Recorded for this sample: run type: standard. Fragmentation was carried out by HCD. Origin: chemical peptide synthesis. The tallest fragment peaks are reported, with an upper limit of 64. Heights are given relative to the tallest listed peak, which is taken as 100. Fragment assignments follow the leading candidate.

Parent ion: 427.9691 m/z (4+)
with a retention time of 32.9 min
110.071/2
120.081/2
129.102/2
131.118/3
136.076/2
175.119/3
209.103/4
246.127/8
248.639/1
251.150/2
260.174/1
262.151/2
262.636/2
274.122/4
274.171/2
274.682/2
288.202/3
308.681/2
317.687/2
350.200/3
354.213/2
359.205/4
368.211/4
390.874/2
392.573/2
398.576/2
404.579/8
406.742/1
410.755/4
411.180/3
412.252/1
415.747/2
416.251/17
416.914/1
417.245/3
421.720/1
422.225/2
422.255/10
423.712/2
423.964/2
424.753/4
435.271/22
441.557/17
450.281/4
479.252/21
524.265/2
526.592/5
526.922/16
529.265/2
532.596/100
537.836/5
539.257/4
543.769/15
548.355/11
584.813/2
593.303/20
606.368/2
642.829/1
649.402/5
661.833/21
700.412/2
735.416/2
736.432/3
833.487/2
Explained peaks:
- 175.119: y1
- 262.151: y2
- 539.257: y4
- 543.769: y8++
- 593.303: y9++
- 661.833: y10++
- 441.557: y10+++
- 479.252: y11+++
- 532.596: y12+++
- 274.122: b2
- 524.265: b4
- 262.636: b4++
- 390.874: b9+++
- 642.829: b10++
- 246.127: a2
- 423.712: precursor-NH3++++
- 251.150: int IH
- 411.180: int C(+57.02)IH
- 110.071: H immonium
- 136.076: Y immonium
- 423.964: precursor-NH3++++ iso1
Leading candidate: LC(+57.02)IHVYRLDNYSR
P(correct): 99%
Modifications: carbamidomethylation on C2; Elemental formula: C75H117N23O21S; Explained intensity: 57%; Cleavages seen: 9 of 12; Precursor neutral mass: 1707.847 Da; Order not fixed by the main ion series: Y6-D9